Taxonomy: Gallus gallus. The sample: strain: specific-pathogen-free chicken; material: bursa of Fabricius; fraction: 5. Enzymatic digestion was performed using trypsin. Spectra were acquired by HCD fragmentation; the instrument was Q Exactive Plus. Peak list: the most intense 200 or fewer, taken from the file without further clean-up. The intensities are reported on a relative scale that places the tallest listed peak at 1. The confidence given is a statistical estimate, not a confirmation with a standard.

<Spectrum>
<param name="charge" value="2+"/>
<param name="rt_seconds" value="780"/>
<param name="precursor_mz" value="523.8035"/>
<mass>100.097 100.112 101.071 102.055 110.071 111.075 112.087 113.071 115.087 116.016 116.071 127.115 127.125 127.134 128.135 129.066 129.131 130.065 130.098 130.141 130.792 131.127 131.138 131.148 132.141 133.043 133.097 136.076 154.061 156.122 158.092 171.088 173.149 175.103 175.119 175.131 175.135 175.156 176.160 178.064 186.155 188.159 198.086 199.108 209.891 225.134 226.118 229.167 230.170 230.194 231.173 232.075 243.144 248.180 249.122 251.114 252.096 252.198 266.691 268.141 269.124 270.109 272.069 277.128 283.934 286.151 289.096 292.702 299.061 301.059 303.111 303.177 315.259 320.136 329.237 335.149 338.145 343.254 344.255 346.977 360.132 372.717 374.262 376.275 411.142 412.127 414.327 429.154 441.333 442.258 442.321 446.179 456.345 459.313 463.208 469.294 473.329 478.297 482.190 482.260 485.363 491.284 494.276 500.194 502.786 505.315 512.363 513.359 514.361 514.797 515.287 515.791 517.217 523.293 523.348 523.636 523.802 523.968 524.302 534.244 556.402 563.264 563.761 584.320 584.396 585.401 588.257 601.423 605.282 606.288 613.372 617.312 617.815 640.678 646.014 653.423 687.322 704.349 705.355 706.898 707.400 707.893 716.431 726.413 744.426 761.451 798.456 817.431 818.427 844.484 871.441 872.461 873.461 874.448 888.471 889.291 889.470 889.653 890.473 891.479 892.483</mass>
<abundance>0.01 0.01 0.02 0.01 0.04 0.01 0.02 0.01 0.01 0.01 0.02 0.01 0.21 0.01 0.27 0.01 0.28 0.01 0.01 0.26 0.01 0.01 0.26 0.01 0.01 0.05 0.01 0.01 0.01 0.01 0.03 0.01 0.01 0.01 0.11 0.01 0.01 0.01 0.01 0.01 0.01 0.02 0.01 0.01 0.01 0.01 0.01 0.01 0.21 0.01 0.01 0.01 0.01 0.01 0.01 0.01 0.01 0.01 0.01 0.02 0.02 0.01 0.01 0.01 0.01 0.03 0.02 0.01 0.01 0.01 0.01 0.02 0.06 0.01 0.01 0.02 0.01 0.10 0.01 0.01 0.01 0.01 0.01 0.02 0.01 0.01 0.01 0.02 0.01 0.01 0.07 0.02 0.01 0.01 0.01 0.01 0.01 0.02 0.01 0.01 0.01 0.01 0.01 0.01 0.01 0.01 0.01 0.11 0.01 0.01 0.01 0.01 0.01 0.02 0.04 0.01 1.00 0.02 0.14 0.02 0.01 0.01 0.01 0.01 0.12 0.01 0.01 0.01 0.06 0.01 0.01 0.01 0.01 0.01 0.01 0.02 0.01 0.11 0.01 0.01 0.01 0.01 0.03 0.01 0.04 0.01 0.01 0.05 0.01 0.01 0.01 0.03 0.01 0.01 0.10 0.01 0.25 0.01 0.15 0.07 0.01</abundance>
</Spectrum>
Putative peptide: [TMT6plex]-LVAAC[Carbamidomethyl]QR
Estimated confidence: very strong
Also possible: none found
Calculated monoisotopic mass: 1045.5905 Da
Error: +1.8 ppm
Share of listed intensity explained: 72%
Neutral mass: 1045.592 Da
Order not shown by the fragments: none
Fragment matches: {"101.071": "imm(Q)", "112.087": "imm(R-NH3)", "127.125": "reporter ion", "127.134": "reporter ion", "128.135": "reporter ion", "129.131": "reporter ion", "130.141": "reporter ion", "131.138": "reporter ion", "131.148": "reporter ion", "132.141": "reporter ion+i", "133.043": "imm(C(cam))", "158.092": "y1-NH3", "175.119": "y1", "230.170": "whole tag", "231.173": "whole tag+i", "232.075": "int(AC[Carbamidomethyl])", "286.151": "y2-NH3", "289.096": "int(C[Carbamidomethyl]Q)", "303.111": "int(AAC[Carbamidomethyl])", "303.177": "y2", "315.259": "a1", "343.254": "b1", "344.255": "b1+i", "360.132": "int(AC[Carbamidomethyl]Q)", "414.327": "a2", "442.321": "b2", "446.179": "y3-NH3", "463.208": "y3", "485.363": "a3", "513.359": "b3", "514.361": "b3+i", "514.797": "prec-H2O(2+)", "515.287": "prec-NH3(2+)", "515.791": "prec-NH3(2+)+i", "517.217": "y4-NH3", "523.802": "prec(2+)", "524.302": "prec(2+)+i", "534.244": "y4", "556.402": "a4", "584.396": "b4", "585.401": "b4+i", "588.257": "y5-NH3", "605.282": "y5", "606.288": "y5+i", "687.322": "y6-NH3", "704.349": "y6", "705.355": "y6+i", "716.431": "a5", "726.413": "b5-H2O", "744.426": "b5"}